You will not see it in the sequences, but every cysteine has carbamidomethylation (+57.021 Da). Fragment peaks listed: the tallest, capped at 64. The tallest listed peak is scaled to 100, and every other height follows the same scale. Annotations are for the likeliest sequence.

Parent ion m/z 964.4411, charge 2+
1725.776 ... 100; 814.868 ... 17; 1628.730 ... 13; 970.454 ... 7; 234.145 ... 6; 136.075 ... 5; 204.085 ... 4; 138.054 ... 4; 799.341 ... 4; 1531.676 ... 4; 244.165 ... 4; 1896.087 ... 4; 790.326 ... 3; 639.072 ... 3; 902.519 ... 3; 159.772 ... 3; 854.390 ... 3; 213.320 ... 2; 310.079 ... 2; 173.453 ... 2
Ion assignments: immonium Y = 136.075; y2 = 234.145; y14 2+ = 814.868; y15-H2O 2+ = 854.390; b14 = 1531.676; y14 = 1628.730; y15 = 1725.776
Top hit: TTPPMLDSDGSFFLYSK + a sodium ion in place of a proton (+21.982 Da) (site open)
Confidence: 0.40
Alternative assignments: other [0.60]

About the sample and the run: The sample was prepared from Homo sapiens. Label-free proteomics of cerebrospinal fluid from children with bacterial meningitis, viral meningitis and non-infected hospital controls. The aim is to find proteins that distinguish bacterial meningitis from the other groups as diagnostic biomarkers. Experimental condition: material: cerebrospinal fluid. The protein sample was treated with trypsin for digestion. The experiment used Q Exactive as its mass spectrometer. Charge deconvolution was applied to those fragments whose charge was readable.